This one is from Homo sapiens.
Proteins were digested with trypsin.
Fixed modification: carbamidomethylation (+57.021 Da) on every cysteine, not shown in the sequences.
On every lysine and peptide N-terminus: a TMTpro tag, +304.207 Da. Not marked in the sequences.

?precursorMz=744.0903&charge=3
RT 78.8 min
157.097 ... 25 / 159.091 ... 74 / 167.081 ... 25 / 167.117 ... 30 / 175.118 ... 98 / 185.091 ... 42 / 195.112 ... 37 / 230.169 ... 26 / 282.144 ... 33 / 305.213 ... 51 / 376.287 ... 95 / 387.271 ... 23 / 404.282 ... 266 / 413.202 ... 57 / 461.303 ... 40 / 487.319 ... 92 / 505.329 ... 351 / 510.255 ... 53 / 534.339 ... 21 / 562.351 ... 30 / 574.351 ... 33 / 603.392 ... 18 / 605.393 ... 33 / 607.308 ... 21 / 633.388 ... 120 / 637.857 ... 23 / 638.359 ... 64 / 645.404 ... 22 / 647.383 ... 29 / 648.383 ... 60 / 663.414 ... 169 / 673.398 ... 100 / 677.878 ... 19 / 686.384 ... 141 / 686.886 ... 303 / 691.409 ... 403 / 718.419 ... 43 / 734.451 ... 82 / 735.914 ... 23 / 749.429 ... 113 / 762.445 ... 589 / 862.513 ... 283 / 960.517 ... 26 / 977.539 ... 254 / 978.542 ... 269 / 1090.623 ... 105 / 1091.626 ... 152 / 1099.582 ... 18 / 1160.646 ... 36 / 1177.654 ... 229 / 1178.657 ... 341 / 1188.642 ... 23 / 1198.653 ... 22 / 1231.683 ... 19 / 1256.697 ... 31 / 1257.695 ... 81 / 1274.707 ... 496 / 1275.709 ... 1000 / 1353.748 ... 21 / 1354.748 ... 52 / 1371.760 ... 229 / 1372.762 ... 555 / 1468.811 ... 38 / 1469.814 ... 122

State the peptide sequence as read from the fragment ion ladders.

For precursor m/z 744.0903 and charge 3+: neutral mass 2229.249 Da.

y series from the C-terminal end, starting value H2O + H+ (19.018):
y1 175.118: +156.100 = R
y3 387.271: +212.153 = a gap, perhaps L/I + V
y4 534.339: +147.068 = F
y5 648.383: +114.044 = N
y6 749.429: +101.046 = T
y7 862.513: +113.084 = L/I
y8 977.539: +115.026 = D
y9 1090.623: +113.084 = L/I
y10 1177.654: +87.031 = S
y11 1274.707: +97.053 = P
y12 1371.760: +97.053 = P
y13 1468.811: +97.051 = P
Interval from the last y ion to the full peptide (MH+): 761.45 = an unassigned stretch

b series (read from the N-terminus; start 1.007, a proton):
b1 404.282: +403.275 = V with the terminal +304.21
b2 505.329: +101.047 = T
b3 691.409: +186.080 = W
b4 762.445: +71.036 = A

So far the sequence reads VTWAPPPSLDLTNF{212.153}R, with masses in place of the unread parts. Each L may be isoleucine.

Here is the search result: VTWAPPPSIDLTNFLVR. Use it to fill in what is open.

The gap of 212.153 is LV, calculated 212.152.
Calculated mass 2229.248 Da; observed 2229.249 Da.

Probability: 0.99
Explained peaks: {"175.118": "y1", "387.271": "y3", "534.339": "y4", "648.383": "y5", "749.429": "y6", "862.513": "y7", "977.539": "y8", "1090.623": "y9", "1177.654": "y10", "1274.707": "y11", "637.857": "y11++", "1371.760": "y12", "686.384": "y12++", "1468.811": "y13", "404.282": "b1", "505.329": "b2", "691.409": "b3", "762.445": "b4", "960.517": "y8-NH3", "1256.697": "y11-H2O", "1353.748": "y12-H2O", "487.319": "b2-H2O", "673.398": "b3-H2O", "376.287": "a1", "663.414": "a3", "734.451": "a4", "157.097": "PS-CO internal", "167.081": "PS-H2O internal", "167.117": "PP-CO internal", "185.091": "PS internal", "195.112": "PP internal", "282.144": "PPS internal", "413.202": "PSID internal", "510.255": "PPSID internal", "607.308": "PPPSID internal", "159.091": "Imm-W", "305.213": "cleaved tag", "978.542": "y8 iso1"}